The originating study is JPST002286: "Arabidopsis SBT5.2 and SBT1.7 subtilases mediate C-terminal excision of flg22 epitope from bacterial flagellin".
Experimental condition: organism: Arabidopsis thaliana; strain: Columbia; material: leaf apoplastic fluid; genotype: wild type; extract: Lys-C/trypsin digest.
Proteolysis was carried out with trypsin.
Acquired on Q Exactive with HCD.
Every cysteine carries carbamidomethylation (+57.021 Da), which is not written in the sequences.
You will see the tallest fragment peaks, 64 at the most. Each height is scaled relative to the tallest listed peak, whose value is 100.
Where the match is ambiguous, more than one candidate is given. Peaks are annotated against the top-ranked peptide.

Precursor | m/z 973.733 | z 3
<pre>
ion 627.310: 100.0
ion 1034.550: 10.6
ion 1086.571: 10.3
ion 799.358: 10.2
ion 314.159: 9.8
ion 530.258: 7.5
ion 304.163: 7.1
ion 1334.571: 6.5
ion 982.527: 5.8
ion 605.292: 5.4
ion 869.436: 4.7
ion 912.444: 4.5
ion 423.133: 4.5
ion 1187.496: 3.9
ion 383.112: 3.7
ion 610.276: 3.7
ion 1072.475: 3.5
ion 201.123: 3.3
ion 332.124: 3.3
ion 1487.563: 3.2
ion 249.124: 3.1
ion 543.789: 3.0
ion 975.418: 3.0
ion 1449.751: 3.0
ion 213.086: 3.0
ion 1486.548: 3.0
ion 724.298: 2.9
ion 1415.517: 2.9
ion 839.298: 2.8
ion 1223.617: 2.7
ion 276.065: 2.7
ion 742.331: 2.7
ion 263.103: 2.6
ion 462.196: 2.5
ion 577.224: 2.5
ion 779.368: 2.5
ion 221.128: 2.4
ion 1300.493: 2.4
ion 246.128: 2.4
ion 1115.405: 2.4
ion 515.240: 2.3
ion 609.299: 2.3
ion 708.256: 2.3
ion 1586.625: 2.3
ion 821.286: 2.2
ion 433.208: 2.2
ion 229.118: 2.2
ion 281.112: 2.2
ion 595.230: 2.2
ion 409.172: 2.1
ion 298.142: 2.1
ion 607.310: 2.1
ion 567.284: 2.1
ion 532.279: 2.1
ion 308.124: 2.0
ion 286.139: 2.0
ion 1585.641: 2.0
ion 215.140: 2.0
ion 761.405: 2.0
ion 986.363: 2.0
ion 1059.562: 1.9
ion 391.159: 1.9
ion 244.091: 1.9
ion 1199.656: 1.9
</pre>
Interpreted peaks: y2+ +ER = 304.163, y3+ +E = 433.208, y4+ +P = 530.258, y5+ +P = 627.310, y5++ = 314.159, y6+ +D = 742.331, y7+ +G = 799.358, y8+ +I = 912.444, y9+ +C = 1072.475, y10+ +D = 1187.496, y11+ +F = 1334.571, b3+ +SGY = 308.124, b4+ +T = 409.172, b6+ +AD = 595.230, b8+ +ED = 839.298, b9+ +F = 986.363, b10+ +E = 1115.405, b12+ +NA = 1300.493, b13+ +D = 1415.517, b14+ +A = 1486.548, b15+ +V = 1585.641, y5-H2O+ = 609.299, y5-NH3+ = 610.276, b4-H2O+ = 391.159, b5-H2O+ = 462.196, b6-H2O+ = 577.224, b8-H2O+ = 821.286, int. DP = 213.086, int. EN = 244.091, int. DF = 263.103, int. DC = 276.065, int. DAV = 286.139, int. FDC = 423.133, b14+ 13C = 1487.563
Top candidate: SGYTADEDFENADAVFDCIGDPPEER
Match confidence: 0.99
Mods: only the fixed ones
Calculated monoisotopic mass: 2918.1825 Da
Explained intensity: 68%
Cleavages seen: 19 of 25
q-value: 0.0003